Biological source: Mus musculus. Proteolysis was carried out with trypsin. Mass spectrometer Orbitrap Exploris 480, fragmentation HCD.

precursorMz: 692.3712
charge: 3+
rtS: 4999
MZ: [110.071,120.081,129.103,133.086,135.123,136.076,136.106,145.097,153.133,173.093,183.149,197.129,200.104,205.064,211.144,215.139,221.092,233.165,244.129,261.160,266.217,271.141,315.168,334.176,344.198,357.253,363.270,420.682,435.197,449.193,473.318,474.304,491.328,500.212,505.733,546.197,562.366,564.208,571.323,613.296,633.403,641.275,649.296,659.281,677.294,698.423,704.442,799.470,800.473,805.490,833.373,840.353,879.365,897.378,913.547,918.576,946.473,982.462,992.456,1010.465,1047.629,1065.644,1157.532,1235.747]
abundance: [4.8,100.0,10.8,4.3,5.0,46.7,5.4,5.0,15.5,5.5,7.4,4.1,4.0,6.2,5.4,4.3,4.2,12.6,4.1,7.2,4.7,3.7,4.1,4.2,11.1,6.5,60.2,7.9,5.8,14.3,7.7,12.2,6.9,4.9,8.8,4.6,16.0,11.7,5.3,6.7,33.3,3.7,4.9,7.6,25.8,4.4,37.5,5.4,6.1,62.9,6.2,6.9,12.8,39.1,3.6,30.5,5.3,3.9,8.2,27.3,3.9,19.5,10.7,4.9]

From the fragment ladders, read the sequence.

The precursor, m/z 692.3712 with charge state 3+, has neutral mass 2074.092 Da.

Here is the y series, read from the C-terminus and starting from water plus a proton (19.018):
y1 153.133: +134.115 = K(+6.02)
y2 266.217: +113.084 = L/I
y3 363.270: +97.053 = P
y4 491.328: +128.058 = Q
y5 562.366: +71.038 = A
y6 633.403: +71.037 = A
y7 704.442: +71.039 = A
y8 805.490: +101.048 = T
y9 918.576: +113.086 = L/I
y10 1065.644: +147.068 = F
y12 1235.747: +170.103 = tentatively A + V, or G + L/I, order unknown
From the final y ion to the whole peptide (MH+): 839.35 = an unread stretch

b ladder, read from the N-terminal end, beginning with a proton (1.007):
b2 205.064: +204.057 = tentatively G + M(+15.99), order unknown
b(n) 564.208: +359.144 = an unread stretch
b(n) 677.294: +113.086 = L/I
b(n) 840.353: +163.059 = Y
b(n) 897.378: +57.025 = G
b(n) 1010.465: +113.087 = L/I
b(n) 1157.532: +147.067 = F

So far the sequence reads [204.057 Da][359.144 Da]LYGLFLTAAAQPLK(+6.02), with masses in place of the unread parts. Any L could be I.

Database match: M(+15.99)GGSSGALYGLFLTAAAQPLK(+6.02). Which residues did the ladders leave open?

204.057: M(+15.99)G, 204.057 by calculation
359.144: GSSGA, 359.144 by calculation
Its calculated mass is 2074.086 Da, and the precursor gives 2074.092.

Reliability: 0.99
Peak labels:
- 153.13: y1
- 266.22: y2
- 363.27: y3
- 491.33: y4
- 562.37: y5
- 633.40: y6
- 704.44: y7
- 805.49: y8
- 918.58: y9
- 1065.64: y10
- 1235.75: y12
- 205.06: b2
- 564.21: b7
- 677.29: b8
- 840.35: b9
- 897.38: b10
- 1010.47: b11
- 1157.53: b12
- 135.12: y1-H2O
- 136.11: y1-NH3
- 473.32: y4-H2O
- 474.30: y4-NH3
- 1047.63: y10-H2O
- 500.21: b7-CH4SO
- 546.20: b7-H2O
- 613.30: b8-CH4SO
- 659.28: b8-H2O
- 879.37: b10-H2O
- 992.46: b11-H2O
- 649.30: a8
- 982.46: a11
- 145.10: int(TA-CO)
- 173.09: int(TA)
- 183.15: int(PL-CO)
- 197.13: int(LT-H2O)
- 200.10: int(AQ)
- 211.14: int(PL)
- 215.14: int(LT)
- 221.09: int(YG)
- 233.17: int(LF-CO)
- 244.13: int(TAA)
- 261.16: int(LF)
- 271.14: int(AAQ)
- 315.17: int(TAAA)
- 334.18: int(LYG)
- 120.08: Imm-F
- 136.08: Imm-Y